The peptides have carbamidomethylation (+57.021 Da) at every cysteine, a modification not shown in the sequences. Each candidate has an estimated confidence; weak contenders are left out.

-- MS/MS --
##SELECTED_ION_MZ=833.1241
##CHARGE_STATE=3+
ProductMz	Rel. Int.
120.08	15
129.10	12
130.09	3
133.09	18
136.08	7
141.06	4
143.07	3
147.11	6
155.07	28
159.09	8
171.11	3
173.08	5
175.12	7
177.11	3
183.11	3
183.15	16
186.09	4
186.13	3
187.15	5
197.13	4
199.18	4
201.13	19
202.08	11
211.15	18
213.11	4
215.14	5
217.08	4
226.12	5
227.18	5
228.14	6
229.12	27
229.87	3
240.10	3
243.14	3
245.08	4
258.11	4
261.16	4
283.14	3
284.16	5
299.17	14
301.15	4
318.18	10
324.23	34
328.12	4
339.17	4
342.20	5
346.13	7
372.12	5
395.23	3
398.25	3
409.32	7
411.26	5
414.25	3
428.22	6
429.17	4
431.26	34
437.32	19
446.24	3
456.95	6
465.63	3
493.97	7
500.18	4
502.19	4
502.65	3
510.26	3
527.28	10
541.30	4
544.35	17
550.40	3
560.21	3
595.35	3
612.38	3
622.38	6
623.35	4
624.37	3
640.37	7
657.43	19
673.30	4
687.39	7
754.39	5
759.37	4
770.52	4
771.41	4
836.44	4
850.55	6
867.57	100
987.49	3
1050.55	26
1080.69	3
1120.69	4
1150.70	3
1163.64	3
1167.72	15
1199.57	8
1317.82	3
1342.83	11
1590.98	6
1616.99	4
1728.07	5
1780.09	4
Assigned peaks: 129.10: y1-H2O; 130.09: y1-NH3; 147.11: y1; 201.13: a2; 229.12: b2; 261.16: y2; 299.17: int LNA; 301.15: y3-NH3; 318.18: y3; 324.23: int PIL; 328.12: int TDE-H2O; 342.20: b3; 346.13: int TDE; 398.25: int ILGN; 428.22: int ELNA; 431.26: y4; 437.32: int PILI; 510.26: b5-NH3; 527.28: b5; 544.35: y5; 550.40: int PILIL; 612.38: a6; 623.35: b6-NH3; 640.37: b6; 657.43: y6; 754.39: b7-NH3; 770.52: y7; 771.41: b7; 850.55: y8-NH3; 867.57: y8; 987.49: b9; 1080.69: y10; 1150.70: y11-NH3; 1167.72: y11; 1199.57: b11-H2O
Plausible peptides:
* VELNALMTDETISNVPILILGNK [very high, 99%]
Modifications: none
Calculated monoisotopic mass: 2496.3509 Da
Precursor error: -0.2 ppm
Matched intensity: 53%
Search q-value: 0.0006
Protein: Small COPII coat GTPase SAR1A (SAR1A, Q9NR31)
Location: 113-135
Species: Homo sapiens
Observed mass: 2496.350 Da

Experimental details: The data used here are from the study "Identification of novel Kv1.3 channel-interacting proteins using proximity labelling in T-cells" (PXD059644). The sample material stems from Homo sapiens. Conditions of this sample: strain: Jurkat clone E6-1; material: cells; medium: RPMI-1640 with 10% FBS. Digestion protease: trypsin. Source instrument: Q Exactive. The software merged each recognised isotope cluster into one peak at charge 1.